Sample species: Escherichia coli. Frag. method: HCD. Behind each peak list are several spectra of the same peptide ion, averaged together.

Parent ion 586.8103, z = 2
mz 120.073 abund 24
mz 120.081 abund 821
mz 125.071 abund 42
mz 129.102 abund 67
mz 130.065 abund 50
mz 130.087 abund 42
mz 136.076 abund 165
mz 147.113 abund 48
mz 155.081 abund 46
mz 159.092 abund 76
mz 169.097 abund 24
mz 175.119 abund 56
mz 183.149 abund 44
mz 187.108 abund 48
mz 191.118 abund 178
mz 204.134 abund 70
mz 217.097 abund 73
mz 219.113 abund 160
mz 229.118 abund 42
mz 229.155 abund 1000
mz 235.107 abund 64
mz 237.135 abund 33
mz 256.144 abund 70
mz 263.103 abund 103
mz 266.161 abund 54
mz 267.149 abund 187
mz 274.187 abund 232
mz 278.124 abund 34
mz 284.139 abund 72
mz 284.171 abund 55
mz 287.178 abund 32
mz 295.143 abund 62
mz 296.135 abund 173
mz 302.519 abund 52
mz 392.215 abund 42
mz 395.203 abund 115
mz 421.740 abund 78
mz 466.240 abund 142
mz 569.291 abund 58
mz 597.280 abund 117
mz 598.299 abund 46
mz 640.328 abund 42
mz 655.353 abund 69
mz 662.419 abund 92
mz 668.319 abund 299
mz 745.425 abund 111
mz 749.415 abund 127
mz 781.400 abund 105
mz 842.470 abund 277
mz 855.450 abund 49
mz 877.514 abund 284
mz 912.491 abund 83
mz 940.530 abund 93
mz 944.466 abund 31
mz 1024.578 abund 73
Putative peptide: SAHVAMALYPL
Assignment confidence: 99%
Explained intensity: 35%
Protein's organism: Escherichia coli
Order taken from the database: S1-H3, P10-L11
Peak identities:
immonium Y	136.076
y2	229.155
b3-H2O	278.124
b3	296.135
y3	392.215
b4	395.203
b5	466.240
a6	569.291
b6	597.280
a7	640.328
b7	668.319
b8	781.400
b9	944.466